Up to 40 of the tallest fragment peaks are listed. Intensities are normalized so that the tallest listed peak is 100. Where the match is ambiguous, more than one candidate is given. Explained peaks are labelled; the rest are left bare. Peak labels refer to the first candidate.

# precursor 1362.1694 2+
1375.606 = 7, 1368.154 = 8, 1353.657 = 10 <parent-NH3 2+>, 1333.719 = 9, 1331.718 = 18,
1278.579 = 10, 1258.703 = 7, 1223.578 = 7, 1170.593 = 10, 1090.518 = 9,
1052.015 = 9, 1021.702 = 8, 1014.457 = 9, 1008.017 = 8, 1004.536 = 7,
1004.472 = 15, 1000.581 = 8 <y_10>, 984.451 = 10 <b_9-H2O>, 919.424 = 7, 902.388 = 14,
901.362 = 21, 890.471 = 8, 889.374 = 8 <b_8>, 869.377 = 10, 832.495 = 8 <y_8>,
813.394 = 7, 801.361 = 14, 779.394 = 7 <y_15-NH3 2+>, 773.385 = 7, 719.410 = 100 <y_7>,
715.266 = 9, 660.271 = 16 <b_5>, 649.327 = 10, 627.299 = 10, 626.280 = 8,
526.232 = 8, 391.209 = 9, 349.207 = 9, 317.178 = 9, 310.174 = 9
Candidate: NEC[Propionamide]LEAGTLFQDPSFPAIPSALGFK - 0.90
Modifications: propionamide on C3
Molecular formula: C124H187N29O38S
Calculated monoisotopic mass: 2722.3313 Da
Protein: Calpain-2 catalytic subunit (CAPN2, P17655)
Neutral mass: 2722.324 Da
Residues whose order the peaks leave open: N1-E5, A6-T8, L9-F15, P16-A17, P19-K25

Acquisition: Species sampled: Homo sapiens. Cleavage enzyme: trypsin. Data were collected on timsTOF Pro.